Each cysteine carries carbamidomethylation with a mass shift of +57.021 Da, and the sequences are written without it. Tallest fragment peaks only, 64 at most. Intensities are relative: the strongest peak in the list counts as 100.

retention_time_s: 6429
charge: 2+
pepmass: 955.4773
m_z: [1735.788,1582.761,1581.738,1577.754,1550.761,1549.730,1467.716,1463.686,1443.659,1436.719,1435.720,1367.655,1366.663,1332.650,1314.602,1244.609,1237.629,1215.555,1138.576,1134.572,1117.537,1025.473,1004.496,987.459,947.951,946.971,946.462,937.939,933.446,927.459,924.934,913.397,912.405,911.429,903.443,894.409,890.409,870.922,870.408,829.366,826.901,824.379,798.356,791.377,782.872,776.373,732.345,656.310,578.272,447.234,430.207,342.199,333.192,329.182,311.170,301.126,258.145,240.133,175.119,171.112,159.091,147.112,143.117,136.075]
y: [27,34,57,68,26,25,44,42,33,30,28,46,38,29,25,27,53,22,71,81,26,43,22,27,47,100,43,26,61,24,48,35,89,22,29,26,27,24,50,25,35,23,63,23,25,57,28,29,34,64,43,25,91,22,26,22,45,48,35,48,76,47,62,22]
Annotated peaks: none
Putative IDs: unassigned
Observed mass: 1908.940 Da

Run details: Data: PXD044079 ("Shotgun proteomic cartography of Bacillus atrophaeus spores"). Species of origin: Bacillus atrophaeus ATCC 9372. The sample: strain: ATCC 9372; material: spores; extract: SDS-PAGE single band, trypsin digest. Peptides were produced with trypsin as the protease. Tandem mass spectra were obtained on Q Exactive HF.